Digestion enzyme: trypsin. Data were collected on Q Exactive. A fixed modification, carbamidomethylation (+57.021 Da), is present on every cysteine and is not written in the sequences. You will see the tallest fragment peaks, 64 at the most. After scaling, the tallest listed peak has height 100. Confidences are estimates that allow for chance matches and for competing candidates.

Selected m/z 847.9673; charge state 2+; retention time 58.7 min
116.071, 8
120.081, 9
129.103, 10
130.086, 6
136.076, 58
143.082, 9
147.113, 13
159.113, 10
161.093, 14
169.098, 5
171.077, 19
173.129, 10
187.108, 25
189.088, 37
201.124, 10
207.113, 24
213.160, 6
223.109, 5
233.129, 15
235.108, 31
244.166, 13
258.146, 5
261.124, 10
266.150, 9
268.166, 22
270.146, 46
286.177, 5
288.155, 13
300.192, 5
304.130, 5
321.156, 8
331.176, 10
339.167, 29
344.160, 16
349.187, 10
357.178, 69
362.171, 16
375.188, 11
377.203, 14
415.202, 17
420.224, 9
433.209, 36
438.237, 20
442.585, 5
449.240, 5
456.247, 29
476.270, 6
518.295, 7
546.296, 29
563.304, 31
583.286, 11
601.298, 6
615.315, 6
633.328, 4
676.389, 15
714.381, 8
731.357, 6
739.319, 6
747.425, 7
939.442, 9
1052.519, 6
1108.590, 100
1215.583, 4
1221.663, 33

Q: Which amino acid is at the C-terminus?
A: Lysine (K).

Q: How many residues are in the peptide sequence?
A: The peptide is 16 residues long.

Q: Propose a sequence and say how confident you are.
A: {"STVSVLPYTAISVTEK": "99%"}

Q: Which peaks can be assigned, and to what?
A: 1108.590: y(10), 357.178: b(4)-H2O, 136.076: immonium Y, 270.146: b(3)-H2O, 189.088: b(2), 433.209: internal PYTA, 1221.663: y(11), 563.304: y(5), 546.296: internal PYTAI, 456.247: b(5)-H2O, 187.108: internal VS, 268.166: internal VSV-H2O, 171.077: b(2)-H2O, 362.171: internal PYT, 344.160: internal PYT-H2O, 233.129: internal PY-CO, 676.389: y(6), 377.203: y(3), 161.093: a(2), 147.113: y(1), 288.155: b(3), 375.188: b(4), 261.124: internal PY, 159.113: internal VS-CO, 201.124: internal TV, 173.129: internal TV-CO, 129.103: y(1)-H2O, 747.425: y(7), 213.160: internal VL, 476.270: y(4), 130.086: y(1)-NH3, 258.146: y(2)-H2O, 169.098: internal VS-H2O, 300.192: internal SVL, 449.240: internal YTAI, 286.177: internal VSV, 633.328: internal PYTAIS

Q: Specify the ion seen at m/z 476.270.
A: It is y(4) at m/z 476.270: the last 4 residues (VTEK), charge 1+.